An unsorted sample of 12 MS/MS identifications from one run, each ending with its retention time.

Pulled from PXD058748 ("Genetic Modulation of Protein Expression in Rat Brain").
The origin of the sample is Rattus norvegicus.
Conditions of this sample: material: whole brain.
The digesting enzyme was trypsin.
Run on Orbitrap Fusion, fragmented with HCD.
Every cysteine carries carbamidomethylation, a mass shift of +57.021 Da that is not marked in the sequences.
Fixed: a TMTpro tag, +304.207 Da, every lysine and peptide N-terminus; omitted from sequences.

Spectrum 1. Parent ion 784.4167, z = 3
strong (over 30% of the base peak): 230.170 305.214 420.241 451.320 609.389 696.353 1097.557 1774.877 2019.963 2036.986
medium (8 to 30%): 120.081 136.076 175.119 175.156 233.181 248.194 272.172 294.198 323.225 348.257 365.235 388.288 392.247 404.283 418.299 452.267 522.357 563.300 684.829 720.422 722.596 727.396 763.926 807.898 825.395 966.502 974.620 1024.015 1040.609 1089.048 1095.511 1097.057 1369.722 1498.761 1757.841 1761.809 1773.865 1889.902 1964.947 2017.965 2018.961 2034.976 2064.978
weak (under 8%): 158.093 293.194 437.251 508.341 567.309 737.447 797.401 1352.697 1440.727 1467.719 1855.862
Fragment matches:
y1 +K: 451.320
y2 +A: 522.357
y3 +S: 609.389
y4 +Q: 737.447
y7 +GVF: 1040.609
y11(2+): 763.926
y14(2+) +FEE: 966.502
b1 +D: 420.241
b2 +F: 567.309
b3 +E: 696.353
b4 +E: 825.395
b9(2+): 684.829
b10 +V: 1467.719
b11(2+) +F: 807.898
y4-NH3: 720.422
b6-NH3: 1095.511
a1: 392.247
a4: 797.401
immonium F: 120.081
tag ion: 305.214
Top hit: DFEEMRQAGVFQSAK
Match probability: 0.99
Eluted at 57.0 min

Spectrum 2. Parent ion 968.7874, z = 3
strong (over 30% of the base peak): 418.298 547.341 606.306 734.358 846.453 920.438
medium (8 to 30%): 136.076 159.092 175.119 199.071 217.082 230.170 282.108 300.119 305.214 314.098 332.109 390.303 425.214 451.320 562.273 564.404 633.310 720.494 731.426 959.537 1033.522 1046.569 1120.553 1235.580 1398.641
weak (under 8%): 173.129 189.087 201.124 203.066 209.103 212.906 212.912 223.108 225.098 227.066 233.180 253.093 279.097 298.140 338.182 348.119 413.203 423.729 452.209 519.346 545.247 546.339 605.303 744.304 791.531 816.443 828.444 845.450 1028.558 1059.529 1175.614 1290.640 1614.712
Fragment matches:
y1 +R: 175.119
y2 +Y: 338.182
y3 +S: 425.214
y4 +H: 562.273
y5 +A: 633.310
y6 +T: 734.358
y7 +W: 920.438
y8 +L: 1033.522
y9 +S: 1120.553
y10 +D: 1235.580
y11 +Y: 1398.641
y13 +SE: 1614.712
b1 +L: 418.298
b2 +E: 547.341
b4 +PS: 731.426
b5 +D: 846.453
b6 +L: 959.537
b7 +S: 1046.569
b8 +E: 1175.614
b9 +D: 1290.640
y4-NH3: 545.247
y7-NH3(2+): 452.209
b5-H2O: 828.444
b7-H2O: 1028.558
a1: 390.303
a2: 519.346
internal-LS-CO: 173.129
internal-SE-CO: 189.087
internal-SE-H2O: 199.071
internal-LS: 201.124
internal-SD: 203.066
internal-AH: 209.103
internal-SE: 217.082
internal-HS: 225.098
internal-YD: 279.097
internal-PSD-H2O: 282.108
internal-PSD: 300.119
internal-SED-H2O: 314.098
internal-SED: 332.109
internal-PSDL: 413.203
immonium Y: 136.076
immonium W: 159.092
tag ion: 305.214
Top hit: LEPSDLSEDSEYDSLWTAHSYR
Match probability: 0.99
Eluted at 67.7 min

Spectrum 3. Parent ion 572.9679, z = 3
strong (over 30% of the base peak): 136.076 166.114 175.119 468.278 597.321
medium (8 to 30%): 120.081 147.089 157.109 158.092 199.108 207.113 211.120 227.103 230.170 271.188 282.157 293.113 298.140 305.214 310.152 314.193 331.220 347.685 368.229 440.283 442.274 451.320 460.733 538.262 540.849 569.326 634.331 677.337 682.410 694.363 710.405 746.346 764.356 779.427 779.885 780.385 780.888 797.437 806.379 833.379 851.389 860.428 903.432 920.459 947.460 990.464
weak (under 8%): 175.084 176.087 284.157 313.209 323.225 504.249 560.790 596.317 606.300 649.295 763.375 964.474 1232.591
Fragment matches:
y1 +R: 175.119
y2 +R: 331.220
y2(2+): 166.114
y5 +AYE: 694.363
y5(2+): 347.685
y7 +PE: 920.459
y7(2+): 460.733
y8(2+) +S: 504.249
y9(2+) +I: 560.790
b1 +Y: 468.278
b2 +E: 597.321
b3 +I: 710.405
b4 +S: 797.437
y1-H2O: 157.109
y1-NH3: 158.092
y2-H2O: 313.209
y2-NH3: 314.193
y4-NH3: 606.300
y5-NH3: 677.337
y6-NH3: 806.379
y7-NH3: 903.432
y8-NH3: 990.464
y10-NH3: 1232.591
b4-H2O: 779.427
b10-NH3(2+): 763.375
a1: 440.283
a2: 569.326
a3: 682.410
internal-PE-CO: 199.108
internal-PE: 227.103
internal-YE: 293.113
internal-PEA: 298.140
internal-PEAYER: 746.346
immonium Y: 136.076
tag ion: 305.214
Top hit: YEISPEAYERR
Match probability: 0.99
Eluted at 31.0 min

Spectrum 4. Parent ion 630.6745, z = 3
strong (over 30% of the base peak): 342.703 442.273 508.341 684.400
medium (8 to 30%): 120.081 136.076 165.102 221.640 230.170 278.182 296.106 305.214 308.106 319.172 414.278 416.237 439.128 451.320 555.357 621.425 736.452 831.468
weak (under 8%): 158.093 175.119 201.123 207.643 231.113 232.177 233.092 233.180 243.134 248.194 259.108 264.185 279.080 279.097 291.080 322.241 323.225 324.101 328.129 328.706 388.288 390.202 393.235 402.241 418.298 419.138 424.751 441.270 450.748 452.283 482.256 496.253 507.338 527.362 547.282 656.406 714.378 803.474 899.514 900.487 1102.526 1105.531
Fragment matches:
y1 +K: 451.320
y2 +G: 508.341
y3 +L: 621.425
y4 +D: 736.452
y5 +Y: 899.514
b1 +H: 442.273
b1(2+): 221.640
b2 +L: 555.357
b2(2+): 278.182
b3 +E: 684.400
b3(2+): 342.703
b4 +F: 831.468
b4(2+): 416.237
b5(2+) +C: 496.253
a1: 414.278
a2: 527.362
a3: 656.406
a4: 803.474
internal-LE: 243.134
internal-YD: 279.097
internal-CY-CO: 296.106
internal-FC: 308.106
internal-CY: 324.101
internal-LEF: 390.202
internal-CYD: 439.128
immonium F: 120.081
immonium Y: 136.076
tag ion: 305.214
Top hit: HLEFCYDLGK
Match probability: 0.99
Eluted at 55.5 min

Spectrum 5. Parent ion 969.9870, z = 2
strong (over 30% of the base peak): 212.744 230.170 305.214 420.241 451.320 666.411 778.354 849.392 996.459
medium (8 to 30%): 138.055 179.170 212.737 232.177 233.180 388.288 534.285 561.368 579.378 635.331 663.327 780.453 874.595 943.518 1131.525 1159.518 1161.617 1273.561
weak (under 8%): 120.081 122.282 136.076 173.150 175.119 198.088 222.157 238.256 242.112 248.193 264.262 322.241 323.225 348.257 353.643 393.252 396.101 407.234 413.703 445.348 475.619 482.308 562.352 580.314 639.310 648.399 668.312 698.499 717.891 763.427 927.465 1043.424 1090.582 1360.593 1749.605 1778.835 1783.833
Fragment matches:
y1 +K: 451.320
y2 +Q: 579.378
y3 +S: 666.411
y4 +N: 780.453
y5 +Y: 943.518
y6 +F: 1090.582
y7 +A: 1161.617
b1 +D: 420.241
b2 +N: 534.285
b3 +E: 663.327
b4 +D: 778.354
b5 +A: 849.392
b6 +F: 996.459
b7 +Y: 1159.518
b8 +N: 1273.561
b9 +S: 1360.593
y2-H2O: 561.368
y2-NH3: 562.352
y3-H2O: 648.399
y4-NH3: 763.427
a3: 635.331
a7: 1131.525
immonium F: 120.081
immonium Y: 136.076
tag ion: 305.214
Top hit: DNEDAFYNSQK
Match probability: 0.99
Eluted at 31.4 min

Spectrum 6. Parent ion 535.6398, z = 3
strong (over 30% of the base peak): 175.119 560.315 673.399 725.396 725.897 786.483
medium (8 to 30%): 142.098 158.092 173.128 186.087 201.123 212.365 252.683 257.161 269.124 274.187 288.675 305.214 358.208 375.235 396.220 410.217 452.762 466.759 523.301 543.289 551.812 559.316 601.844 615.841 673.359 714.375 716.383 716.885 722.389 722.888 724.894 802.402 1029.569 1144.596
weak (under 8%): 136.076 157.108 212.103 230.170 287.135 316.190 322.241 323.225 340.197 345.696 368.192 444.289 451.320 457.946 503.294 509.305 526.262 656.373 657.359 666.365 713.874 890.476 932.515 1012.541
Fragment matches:
y1 +R: 175.119
y2 +V: 274.187
y3 +T: 375.235
y4 +Q: 503.294
y5 +G: 560.315
y6 +I: 673.399
y7 +L: 786.483
y9 +NE: 1029.569
y10 +D: 1144.596
b2(2+) +RD: 288.675
b3(2+) +N: 345.696
b4(2+) +E: 410.217
b5 +L: 932.515
b5(2+): 466.759
b6(2+) +I: 523.301
b7(2+) +G: 551.812
b8(2+) +Q: 615.841
b9(2+) +T: 666.365
y1-H2O: 157.108
y1-NH3: 158.092
y2-NH3: 257.161
y3-NH3: 358.208
y5-NH3: 543.289
y6-NH3: 656.373
y9-NH3: 1012.541
b2-NH3: 559.316
b3-NH3: 673.359
b4-NH3: 802.402
b9-H2O(2+): 657.359
internal-TV-CO: 173.128
internal-GQ: 186.087
internal-TV: 201.123
internal-GQT-H2O: 269.124
internal-GQT: 287.135
tag ion: 305.214
Top hit: RDNELIGQTVR
Match probability: 0.99
Eluted at 19.5 min

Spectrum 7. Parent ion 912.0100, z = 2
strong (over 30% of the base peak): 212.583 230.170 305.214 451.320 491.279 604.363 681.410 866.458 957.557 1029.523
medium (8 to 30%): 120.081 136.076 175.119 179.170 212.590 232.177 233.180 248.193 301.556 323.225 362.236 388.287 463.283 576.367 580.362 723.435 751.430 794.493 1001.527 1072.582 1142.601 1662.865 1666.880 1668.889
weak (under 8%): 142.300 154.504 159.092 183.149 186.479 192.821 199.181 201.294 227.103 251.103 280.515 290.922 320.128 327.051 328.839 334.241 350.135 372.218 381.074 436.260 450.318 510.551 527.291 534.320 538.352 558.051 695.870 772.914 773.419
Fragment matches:
y1 +K: 451.320
y2 +E: 580.362
y3 +T: 681.410
y4 +L: 794.493
y5 +Y: 957.557
y6 +D: 1072.582
b1 +G: 362.236
b2 +E: 491.279
b3 +L: 604.363
b4 +F: 751.430
b5 +D: 866.458
b6 +Y: 1029.523
b7 +L: 1142.601
a1: 334.241
a2: 463.283
a3: 576.367
a4: 723.435
a6: 1001.527
immonium F: 120.081
immonium Y: 136.076
tag ion: 305.214
Top hit: GELFDYLTEK
Match probability: 0.99
Eluted at 79.7 min

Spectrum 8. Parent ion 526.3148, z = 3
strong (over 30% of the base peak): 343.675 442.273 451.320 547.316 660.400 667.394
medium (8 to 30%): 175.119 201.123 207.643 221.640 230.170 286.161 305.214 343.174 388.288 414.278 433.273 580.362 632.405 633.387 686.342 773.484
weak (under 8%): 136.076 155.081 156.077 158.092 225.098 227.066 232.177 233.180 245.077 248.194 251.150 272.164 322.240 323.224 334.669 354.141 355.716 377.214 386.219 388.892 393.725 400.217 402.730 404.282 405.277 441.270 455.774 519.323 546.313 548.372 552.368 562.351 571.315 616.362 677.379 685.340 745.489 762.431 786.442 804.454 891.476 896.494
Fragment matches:
y1 +K: 451.320
y2 +E: 580.362
y3 +S: 667.394
y4 +H: 804.454
y4(2+): 402.730
b1 +Q: 433.273
b2 +N: 547.316
b3 +L: 660.400
b4 +L: 773.484
b5(2+) +H: 455.774
y2-H2O: 562.351
y4-H2O: 786.442
y4-H2O(2+): 393.725
a1: 405.277
a2: 519.323
a3: 632.405
a4: 745.489
internal-HSE: 354.141
tag ion: 305.214
Top hit: QNLLHSEK
Match probability: 0.99
Eluted at 23.7 min

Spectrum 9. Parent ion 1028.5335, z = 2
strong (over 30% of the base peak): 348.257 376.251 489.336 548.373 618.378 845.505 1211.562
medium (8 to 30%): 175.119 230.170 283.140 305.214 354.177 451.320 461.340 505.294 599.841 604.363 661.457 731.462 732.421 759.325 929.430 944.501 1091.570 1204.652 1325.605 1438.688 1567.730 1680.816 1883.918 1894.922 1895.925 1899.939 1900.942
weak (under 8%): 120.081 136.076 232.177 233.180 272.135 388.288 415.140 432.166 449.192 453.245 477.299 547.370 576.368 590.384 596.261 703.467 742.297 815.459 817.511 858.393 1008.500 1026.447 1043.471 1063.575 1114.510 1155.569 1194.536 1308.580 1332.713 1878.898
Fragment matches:
y1 +R: 175.119
y3 +CN: 449.192
y4 +F: 596.261
y5 +Y: 759.325
y6 +V: 858.393
y7 +A: 929.430
y8 +N: 1043.471
y9 +A: 1114.510
y10 +P: 1211.562
y11 +N: 1325.605
y12 +L: 1438.688
y13 +E: 1567.730
y14 +I: 1680.816
b1 +A: 376.251
b2 +I: 489.336
b3 +E: 618.378
b4 +L: 731.462
b5 +N: 845.505
y2-NH3: 272.135
y3-NH3: 432.166
y5-NH3: 742.297
y8-NH3: 1026.447
y10-NH3: 1194.536
y11-NH3: 1308.580
a1: 348.257
a2: 461.340
a3: 590.384
a4: 703.467
a5: 817.511
internal-NPA: 283.140
internal-PANA: 354.177
internal-PANAV: 453.245
immonium F: 120.081
immonium Y: 136.076
tag ion: 305.214
Top hit: AIELNPANAVYFCNR
Match probability: 0.99
Another precursor seems to contribute: AEVQM(ox)EFIQLPK [z=2] - y1 451.320, b2 505.294, y2 548.373, b3 604.363, y3 661.457, b4 732.421, b6 1008.500, b7 1155.569
Eluted at 67.3 min

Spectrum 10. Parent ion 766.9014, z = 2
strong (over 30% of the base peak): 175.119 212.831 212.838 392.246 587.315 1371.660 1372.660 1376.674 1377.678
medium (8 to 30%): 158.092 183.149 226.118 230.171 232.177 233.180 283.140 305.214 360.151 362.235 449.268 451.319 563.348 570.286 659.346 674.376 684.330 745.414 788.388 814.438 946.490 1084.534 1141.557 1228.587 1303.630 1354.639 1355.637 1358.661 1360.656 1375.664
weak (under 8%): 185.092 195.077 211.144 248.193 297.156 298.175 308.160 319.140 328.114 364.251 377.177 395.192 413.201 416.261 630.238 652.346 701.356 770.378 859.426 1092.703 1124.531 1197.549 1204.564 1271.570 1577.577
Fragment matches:
y1 +R: 175.119
y3 +SD: 377.177
y5 +PL: 587.315
y6 +N: 701.356
y7 +S: 788.388
y8 +A: 859.426
y10 +PQ: 1084.534
y11 +G: 1141.557
b1 +S: 392.246
b2 +G: 449.268
b4 +PQ: 674.376
b5 +A: 745.414
b7 +SN: 946.490
y1-NH3: 158.092
y3-NH3: 360.151
y5-NH3: 570.286
y6-NH3: 684.330
y7-H2O: 770.378
y11-NH3: 1124.531
b6-H2O: 814.438
a1: 364.251
internal-GPQ: 283.140
internal-PQA: 297.156
internal-PLS: 298.175
internal-PLSD: 413.201
tag ion: 305.214
Top hit: SGPQASNPLSDR
Match probability: 0.99
Eluted at 19.7 min

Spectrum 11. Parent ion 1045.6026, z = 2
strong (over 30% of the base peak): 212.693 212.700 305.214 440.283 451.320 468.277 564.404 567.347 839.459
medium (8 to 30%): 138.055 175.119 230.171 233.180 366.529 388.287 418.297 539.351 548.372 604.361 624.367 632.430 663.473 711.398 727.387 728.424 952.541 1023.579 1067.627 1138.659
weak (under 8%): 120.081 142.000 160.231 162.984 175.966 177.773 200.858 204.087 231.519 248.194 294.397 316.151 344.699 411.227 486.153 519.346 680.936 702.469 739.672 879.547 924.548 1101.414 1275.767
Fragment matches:
y1 +K: 451.320
y2 +L: 564.404
y3 +V: 663.473
y5 +SE: 879.547
y7 +ST: 1067.627
y8 +A: 1138.659
b1 +Y: 468.277
b2 +V: 567.347
b3 +G: 624.367
b4 +S: 711.398
b5 +Q: 839.459
b6 +L: 952.541
b7 +A: 1023.579
a1: 440.283
a2: 539.351
a6: 924.548
internal-SEV: 316.151
tag ion: 305.214
Top hit: YVGSQLASTSEVLK
Match probability: 0.99
Eluted at 60.9 min

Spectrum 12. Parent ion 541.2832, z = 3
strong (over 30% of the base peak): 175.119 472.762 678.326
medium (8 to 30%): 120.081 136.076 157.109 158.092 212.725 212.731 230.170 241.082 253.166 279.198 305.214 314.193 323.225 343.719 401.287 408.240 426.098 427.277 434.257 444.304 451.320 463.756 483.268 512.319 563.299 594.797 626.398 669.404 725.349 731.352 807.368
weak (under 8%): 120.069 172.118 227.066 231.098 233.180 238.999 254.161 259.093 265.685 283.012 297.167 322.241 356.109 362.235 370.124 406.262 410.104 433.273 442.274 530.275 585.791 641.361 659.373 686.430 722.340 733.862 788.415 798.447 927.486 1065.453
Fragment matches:
y1 +R: 175.119
y3 +LR: 444.304
y4(2+) +L: 279.198
y5 +E: 686.430
y5(2+): 343.719
y6(2+) +E: 408.240
y7(2+) +E: 472.762
y8(2+) +D: 530.275
y9(2+) +E: 594.797
b1 +E: 434.257
b2 +E: 563.299
b3 +D: 678.326
b4 +E: 807.368
b6 +EE: 1065.453
y1-H2O: 157.109
y1-NH3: 158.092
y2-NH3: 314.193
y3-NH3: 427.277
y5-NH3: 669.404
y6-NH3: 798.447
y7-NH3: 927.486
y7-H2O(2+): 463.756
y9-H2O(2+): 585.791
a1: 406.262
internal-EE-CO: 231.098
internal-EE-H2O: 241.082
internal-EE: 259.093
internal-ELLR: 512.319
tag ion: 305.214
Top hit: EEDEEELLRR
Match probability: 0.99
Eluted at 25.0 min